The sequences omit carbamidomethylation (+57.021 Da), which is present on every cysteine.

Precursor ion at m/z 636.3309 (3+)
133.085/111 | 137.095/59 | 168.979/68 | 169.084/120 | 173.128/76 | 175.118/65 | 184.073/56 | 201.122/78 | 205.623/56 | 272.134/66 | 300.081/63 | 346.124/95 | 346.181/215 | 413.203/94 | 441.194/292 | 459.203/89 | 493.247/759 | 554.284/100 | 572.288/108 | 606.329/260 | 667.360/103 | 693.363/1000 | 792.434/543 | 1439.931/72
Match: ETDLLLDDSLVSLFGNR
Probability: 50%
Alternatives: ETDLLLDDSLVSIFGNR, probability 50%
Leucine and isoleucine cannot be told apart here.
Ion assignments (first sequence): 173.128 internal-SL-CO; 175.118 y1; 201.122 internal-SL; 272.134 y2-NH3; 346.124 b3; 346.181 y3; 441.194 b4-H2O; 459.203 b4; 493.247 y4; 554.284 y10(2+); 572.288 b5; 606.329 y5; 667.360 b6-H2O; 693.363 y6; 792.434 y7

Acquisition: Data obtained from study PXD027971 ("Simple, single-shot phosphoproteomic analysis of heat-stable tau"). The study covers Macaca mulatta and Rattus norvegicus. Sample details: material: dorsolateral prefrontal cortex; time: 7 years of age; age group: young; extract: heat-stable fraction, total lysate (unenriched). Enzyme used for proteolysis: trypsin. Instrument | Q Exactive.